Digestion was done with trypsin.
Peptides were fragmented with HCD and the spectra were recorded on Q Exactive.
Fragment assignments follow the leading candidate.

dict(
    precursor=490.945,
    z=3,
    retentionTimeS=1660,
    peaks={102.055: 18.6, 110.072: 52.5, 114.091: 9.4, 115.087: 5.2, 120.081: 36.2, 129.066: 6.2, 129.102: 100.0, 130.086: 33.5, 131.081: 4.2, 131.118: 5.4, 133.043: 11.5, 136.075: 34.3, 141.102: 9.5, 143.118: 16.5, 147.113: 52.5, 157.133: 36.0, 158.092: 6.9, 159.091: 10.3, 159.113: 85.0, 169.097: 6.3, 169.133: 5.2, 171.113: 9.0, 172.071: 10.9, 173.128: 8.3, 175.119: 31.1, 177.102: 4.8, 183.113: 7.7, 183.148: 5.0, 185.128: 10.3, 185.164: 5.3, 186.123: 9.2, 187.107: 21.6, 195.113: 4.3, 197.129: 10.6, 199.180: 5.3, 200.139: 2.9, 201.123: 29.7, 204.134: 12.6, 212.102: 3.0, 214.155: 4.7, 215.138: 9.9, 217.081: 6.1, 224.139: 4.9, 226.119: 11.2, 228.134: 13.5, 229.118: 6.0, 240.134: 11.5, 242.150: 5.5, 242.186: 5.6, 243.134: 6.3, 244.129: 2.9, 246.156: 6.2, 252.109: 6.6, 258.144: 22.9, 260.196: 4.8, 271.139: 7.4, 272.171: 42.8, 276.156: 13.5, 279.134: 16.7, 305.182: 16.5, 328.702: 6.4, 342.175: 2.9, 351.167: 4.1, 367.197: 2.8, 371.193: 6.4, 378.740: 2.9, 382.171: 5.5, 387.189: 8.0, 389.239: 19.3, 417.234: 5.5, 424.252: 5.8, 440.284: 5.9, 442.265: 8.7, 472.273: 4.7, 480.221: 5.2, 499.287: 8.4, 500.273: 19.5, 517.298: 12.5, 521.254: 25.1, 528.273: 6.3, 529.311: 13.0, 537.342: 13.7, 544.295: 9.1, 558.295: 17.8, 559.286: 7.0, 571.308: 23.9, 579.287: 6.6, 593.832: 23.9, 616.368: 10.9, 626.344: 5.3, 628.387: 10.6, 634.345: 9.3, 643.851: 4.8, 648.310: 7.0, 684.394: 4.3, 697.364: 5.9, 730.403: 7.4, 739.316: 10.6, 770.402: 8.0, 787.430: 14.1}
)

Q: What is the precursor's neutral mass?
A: From (m/z − 1.00728) × 3 we get 1469.813 Da.

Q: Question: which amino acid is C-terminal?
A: Lysine (K)

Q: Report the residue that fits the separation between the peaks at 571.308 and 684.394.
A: Difference 113.086, in line with leucine or isoleucine (L/I) (residue mass 113.084).

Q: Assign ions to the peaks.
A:
147.113  y1 +K
276.156  y2 +E
389.239  y3 +L
517.298  y4 +Q
616.368  y5 +V
730.403  y6 +N
787.430  y7 +G
643.851  y11 2+
185.128  b2 +AL
442.265  b4 +KE
571.308  b5 +E
684.394  b6 +I
129.102  y1-H2O
130.086  y1-NH3
258.144  y2-H2O
499.287  y4-H2O
500.273  y4-NH3
770.402  y7-NH3
424.252  b4-H2O
157.133  a2
271.139  GNV internal
342.175  NVQ internal
371.193  QLE internal
387.189  KEE internal
102.055  imm. E

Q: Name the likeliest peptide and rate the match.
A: ALKEEIGNVQLEK - 0.99

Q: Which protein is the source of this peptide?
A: Kinectin (KTN1, Q86UP2), residues 840 to 852.